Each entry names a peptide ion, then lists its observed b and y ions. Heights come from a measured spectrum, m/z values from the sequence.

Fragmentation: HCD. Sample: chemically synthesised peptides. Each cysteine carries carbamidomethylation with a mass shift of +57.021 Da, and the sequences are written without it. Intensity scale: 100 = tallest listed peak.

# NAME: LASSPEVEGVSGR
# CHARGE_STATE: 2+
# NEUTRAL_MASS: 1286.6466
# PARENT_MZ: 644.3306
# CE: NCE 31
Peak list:
Masse 175.119 Int. 20 = y(1)
Masse 185.128 Int. 37 = b(2)
Masse 232.140 Int. 3 = y(2)
Masse 272.160 Int. 12 = b(3)
Masse 319.172 Int. 11 = y(3)
Masse 359.193 Int. 3 = b(4)
Masse 418.241 Int. 4 = y(4)
Masse 465.238 Int. 84 = y(9)²⁺
Masse 475.262 Int. 21 = y(5)
Masse 508.754 Int. 8 = y(10)²⁺
Masse 604.305 Int. 27 = y(6)
Masse 703.373 Int. 24 = y(7)
Masse 832.416 Int. 18 = y(8)
Masse 929.469 Int. 100 = y(9)
Masse 1016.501 Int. 15 = y(10)
Masse 1103.533 Int. 33 = y(11)
Masse 1174.570 Int. 6 = y(12)

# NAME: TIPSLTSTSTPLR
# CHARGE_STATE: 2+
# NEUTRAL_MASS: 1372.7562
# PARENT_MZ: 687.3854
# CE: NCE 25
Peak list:
Masse 175.119 Int. 1 = y(1)
Masse 215.139 Int. 5 = b(2)
Masse 312.192 Int. 1 = b(3)
Masse 381.211 Int. 1 = y(7)²⁺
Masse 385.256 Int. 2 = y(3)
Masse 399.224 Int. 2 = b(4)
Masse 486.303 Int. 1 = y(4)
Masse 488.277 Int. 1 = y(9)²⁺
Masse 512.308 Int. 1 = b(5)
Masse 573.336 Int. 2 = y(5)
Masse 580.320 Int. 100 = y(11)²⁺
Masse 613.356 Int. 1 = b(6)
Masse 636.862 Int. 1 = y(12)²⁺
Masse 674.383 Int. 3 = y(6)
Masse 700.388 Int. 1 = b(7)
Masse 761.415 Int. 5 = y(7)
Masse 801.435 Int. 1 = b(8)
Masse 862.463 Int. 8 = y(8)
Masse 975.547 Int. 3 = y(9)
Masse 1062.579 Int. 3 = y(10)
Masse 1159.632 Int. 15 = y(11)

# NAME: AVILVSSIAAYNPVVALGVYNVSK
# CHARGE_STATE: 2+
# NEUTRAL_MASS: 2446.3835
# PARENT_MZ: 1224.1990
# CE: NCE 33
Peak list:
Masse 171.113 Int. 15 = b(2)
Masse 234.145 Int. 15 = y(2)
Masse 284.197 Int. 100 = b(3)
Masse 397.281 Int. 71 = b(4)
Masse 447.256 Int. 21 = y(4)
Masse 496.349 Int. 40 = b(5)
Masse 583.381 Int. 14 = b(6)
Masse 610.320 Int. 24 = y(5)
Masse 766.409 Int. 54 = y(7)
Masse 854.535 Int. 19 = b(9)
Masse 879.493 Int. 30 = y(8)
Masse 925.572 Int. 18 = b(10)
Masse 950.531 Int. 55 = y(9)
Masse 1049.599 Int. 18 = y(10)
Masse 1245.720 Int. 52 = y(12)
Masse 1359.763 Int. 31 = y(13)
Masse 1522.826 Int. 28 = y(14)
Masse 1664.901 Int. 27 = y(16)

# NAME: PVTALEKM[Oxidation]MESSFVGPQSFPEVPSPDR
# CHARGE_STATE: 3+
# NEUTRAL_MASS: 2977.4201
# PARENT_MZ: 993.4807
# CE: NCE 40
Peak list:
Masse 175.119 Int. 71 = y(1)
Masse 197.128 Int. 33 = b(2)
Masse 298.176 Int. 29 = b(3)
Masse 369.213 Int. 17 = b(4)
Masse 387.199 Int. 18 = y(3)
Masse 571.283 Int. 62 = y(5)
Masse 611.340 Int. 20 = b(6)
Masse 617.296 Int. 9 = b(11)²⁺
Masse 670.352 Int. 31 = y(6)
Masse 896.447 Int. 100 = y(8)
Masse 1043.516 Int. 13 = y(9)
Masse 1130.548 Int. 22 = y(10)
Masse 1355.659 Int. 10 = y(12)
Masse 1412.680 Int. 24 = y(13)

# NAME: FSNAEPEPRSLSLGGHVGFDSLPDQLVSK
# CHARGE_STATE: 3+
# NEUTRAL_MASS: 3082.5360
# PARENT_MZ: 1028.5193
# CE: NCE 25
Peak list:
Masse 147.113 Int. 1 = y(1)
Masse 234.145 Int. 5 = y(2)
Masse 235.108 Int. 1 = b(2)
Masse 333.213 Int. 1 = y(3)
Masse 349.151 Int. 1 = b(3)
Masse 420.188 Int. 1 = b(4)
Masse 446.297 Int. 1 = y(4)
Masse 549.230 Int. 2 = b(5)
Masse 574.356 Int. 2 = y(5)
Masse 771.402 Int. 2 = y(14)²⁺
Masse 786.436 Int. 7 = y(7)
Masse 828.423 Int. 1 = y(16)²⁺
Masse 840.410 Int. 9 = b(16)²⁺
Masse 889.945 Int. 6 = b(17)²⁺
Masse 918.455 Int. 4 = b(18)²⁺
Masse 928.481 Int. 1 = y(18)²⁺
Masse 986.552 Int. 3 = y(9)
Masse 991.990 Int. 2 = b(19)²⁺
Masse 1028.539 Int. 100 = y(20)²⁺
Masse 1049.503 Int. 3 = b(20)²⁺
Masse 1093.019 Int. 2 = b(21)²⁺
Masse 1101.579 Int. 2 = y(10)
Masse 1149.561 Int. 6 = b(22)²⁺
Masse 1155.116 Int. 2 = y(22)²⁺
Masse 1219.637 Int. 1 = y(23)²⁺
Masse 1228.596 Int. 1 = b(11)
Masse 1248.647 Int. 2 = y(11)
Masse 1255.601 Int. 2 = b(24)²⁺
Masse 1268.164 Int. 6 = y(24)²⁺
Masse 1305.668 Int. 9 = y(12)
Masse 1319.630 Int. 2 = b(25)²⁺
Masse 1368.204 Int. 1 = y(26)²⁺
Masse 1376.172 Int. 2 = b(26)²⁺
Masse 1404.737 Int. 2 = y(13)
Masse 1425.707 Int. 2 = b(27)²⁺
Masse 1428.712 Int. 1 = b(13)
Masse 1485.733 Int. 1 = b(14)
Masse 1542.755 Int. 2 = b(15)

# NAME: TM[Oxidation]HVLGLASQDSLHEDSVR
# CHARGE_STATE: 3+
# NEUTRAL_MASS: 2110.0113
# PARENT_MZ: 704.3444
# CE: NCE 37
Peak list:
Masse 175.119 Int. 100 = y(1)
Masse 361.219 Int. 53 = y(3)
Masse 371.678 Int. 33 = y(6)²⁺
Masse 386.149 Int. 60 = b(3)
Masse 476.246 Int. 41 = y(4)
Masse 485.218 Int. 18 = b(4)
Masse 605.289 Int. 50 = y(5)
Masse 636.794 Int. 25 = y(11)²⁺
Masse 742.348 Int. 93 = y(6)
Masse 757.366 Int. 21 = y(14)²⁺
Masse 768.407 Int. 17 = b(7)
Masse 813.908 Int. 23 = y(15)²⁺
Masse 855.432 Int. 31 = y(7)
Masse 942.464 Int. 60 = y(8)
Masse 1057.491 Int. 40 = y(9)
Masse 1185.549 Int. 23 = y(10)
Masse 1272.582 Int. 20 = y(11)
Masse 1343.619 Int. 19 = y(12)

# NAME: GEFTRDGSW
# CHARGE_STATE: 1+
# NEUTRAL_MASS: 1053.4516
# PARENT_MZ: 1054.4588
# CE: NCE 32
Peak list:
Masse 187.071 Int. 3 = b(2)
Masse 334.140 Int. 7 = b(3)
Masse 435.187 Int. 4 = b(4)
Masse 591.289 Int. 11 = b(5)
Masse 620.279 Int. 3 = y(5)
Masse 706.315 Int. 19 = b(6)
Masse 763.337 Int. 2 = b(7)
Masse 850.369 Int. 10 = b(8)
Masse 868.395 Int. 100 = y(7)

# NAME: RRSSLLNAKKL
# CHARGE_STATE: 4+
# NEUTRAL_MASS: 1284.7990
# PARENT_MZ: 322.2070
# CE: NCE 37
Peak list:
Masse 132.102 Int. 3 = y(1)
Masse 157.108 Int. 5 = b(2)²⁺
Masse 200.624 Int. 11 = b(3)²⁺
Masse 244.140 Int. 100 = b(4)²⁺
Masse 260.197 Int. 29 = y(2)
Masse 267.185 Int. 1 = y(7)³⁺
Masse 287.190 Int. 45 = y(5)²⁺
Masse 300.682 Int. 36 = b(5)²⁺
Masse 313.210 Int. 1 = b(2)
Masse 343.732 Int. 12 = y(6)²⁺
Masse 357.224 Int. 15 = b(6)²⁺
Masse 388.292 Int. 13 = y(3)
Masse 400.242 Int. 9 = b(3)
Masse 414.246 Int. 19 = b(7)²⁺
Masse 449.764 Int. 3 = b(8)²⁺
Masse 459.329 Int. 12 = y(4)
Masse 487.274 Int. 9 = b(4)
Masse 513.812 Int. 2 = b(9)²⁺
Masse 573.372 Int. 3 = y(5)
Masse 600.358 Int. 10 = b(5)
Masse 686.456 Int. 1 = y(6)
Masse 713.442 Int. 2 = b(6)
Masse 827.485 Int. 2 = b(7)
Masse 898.522 Int. 1 = b(8)

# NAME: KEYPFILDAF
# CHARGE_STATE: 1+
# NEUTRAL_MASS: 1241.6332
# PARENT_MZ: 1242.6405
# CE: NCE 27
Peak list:
Masse 237.123 Int. 1 = y(2)
Masse 258.145 Int. 2 = b(2)
Masse 421.208 Int. 17 = b(3)
Masse 465.234 Int. 2 = y(4)
Masse 518.261 Int. 3 = b(4)
Masse 578.318 Int. 3 = y(5)
Masse 665.329 Int. 27 = b(5)
Masse 725.387 Int. 1 = y(6)
Masse 778.413 Int. 100 = b(6)
Masse 822.440 Int. 75 = y(7)
Masse 891.497 Int. 80 = b(7)
Masse 985.503 Int. 42 = y(8)
Masse 1006.524 Int. 83 = b(8)
Masse 1077.562 Int. 62 = b(9)
Masse 1114.546 Int. 3 = y(9)

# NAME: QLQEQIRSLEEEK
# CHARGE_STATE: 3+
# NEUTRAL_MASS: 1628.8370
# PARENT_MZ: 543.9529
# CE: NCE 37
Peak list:
Masse 147.113 Int. 92 = y(1)
Masse 242.150 Int. 29 = b(2)
Masse 276.155 Int. 74 = y(2)
Masse 405.198 Int. 18 = y(3)
Masse 445.733 Int. 32 = y(7)²⁺
Masse 502.275 Int. 34 = y(8)²⁺
Masse 534.241 Int. 19 = y(4)
Masse 566.304 Int. 53 = y(9)²⁺
Masse 630.825 Int. 100 = y(10)²⁺
Masse 647.325 Int. 9 = y(5)
Masse 694.854 Int. 69 = y(11)²⁺
Masse 734.357 Int. 21 = y(6)
Masse 742.373 Int. 14 = b(12)²⁺
Masse 751.396 Int. 18 = y(12)²⁺
Masse 890.458 Int. 11 = y(7)
Masse 1003.542 Int. 11 = y(8)
Masse 1131.600 Int. 12 = y(9)
Masse 1260.643 Int. 10 = y(10)

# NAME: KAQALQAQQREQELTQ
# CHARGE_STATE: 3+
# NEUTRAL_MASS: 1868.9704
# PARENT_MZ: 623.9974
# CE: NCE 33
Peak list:
Masse 147.076 Int. 100 = y(1)
Masse 200.139 Int. 5 = b(2)
Masse 248.124 Int. 66 = y(2)
Masse 256.663 Int. 1 = b(5)²⁺
Masse 320.692 Int. 3 = b(6)²⁺
Masse 328.198 Int. 6 = b(3)
Masse 356.211 Int. 2 = b(7)²⁺
Masse 361.208 Int. 2 = y(3)
Masse 399.235 Int. 7 = b(4)
Masse 420.240 Int. 1 = b(8)²⁺
Masse 484.270 Int. 1 = b(9)²⁺
Masse 490.251 Int. 1 = y(4)
Masse 512.319 Int. 9 = b(5)
Masse 562.320 Int. 3 = b(10)²⁺
Masse 615.807 Int. 1 = y(10)²⁺
Masse 626.841 Int. 5 = b(11)²⁺
Masse 640.378 Int. 5 = b(6)
Masse 690.871 Int. 13 = b(12)²⁺
Masse 711.415 Int. 3 = b(7)
Masse 755.392 Int. 45 = b(13)²⁺
Masse 811.934 Int. 16 = b(14)²⁺
Masse 839.473 Int. 2 = b(8)
Masse 862.458 Int. 7 = b(15)²⁺
Masse 903.453 Int. 1 = y(7)
Masse 967.532 Int. 1 = b(9)
Masse 1031.512 Int. 1 = y(8)
Masse 1123.633 Int. 1 = b(10)

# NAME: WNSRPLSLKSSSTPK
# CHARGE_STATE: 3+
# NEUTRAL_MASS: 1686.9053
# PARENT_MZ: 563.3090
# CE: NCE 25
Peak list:
Masse 147.113 Int. 16 = y(1)
Masse 244.166 Int. 49 = y(2)
Masse 301.130 Int. 6 = b(2)
Masse 367.706 Int. 22 = y(7)²⁺
Masse 377.703 Int. 3 = b(6)²⁺
Masse 421.219 Int. 6 = b(7)²⁺
Masse 424.248 Int. 11 = y(8)²⁺
Masse 467.764 Int. 3 = y(9)²⁺
Masse 477.761 Int. 11 = b(8)²⁺
Masse 519.277 Int. 15 = y(5)
Masse 541.809 Int. 19 = b(9)²⁺
Masse 544.263 Int. 14 = b(4)
Masse 572.832 Int. 3 = y(11)²⁺
Masse 585.325 Int. 15 = b(10)²⁺
Masse 606.309 Int. 100 = y(6)
Masse 628.841 Int. 4 = b(11)²⁺
Masse 650.883 Int. 3 = y(12)²⁺
Masse 694.399 Int. 65 = y(13)²⁺
Masse 722.881 Int. 31 = b(13)²⁺
Masse 734.404 Int. 26 = y(7)
Masse 751.420 Int. 87 = y(14)²⁺
Masse 754.399 Int. 9 = b(6)
Masse 771.407 Int. 8 = b(14)²⁺
Masse 841.432 Int. 21 = b(7)
Masse 847.488 Int. 4 = y(8)
Masse 934.520 Int. 4 = y(9)
Masse 954.516 Int. 43 = b(8)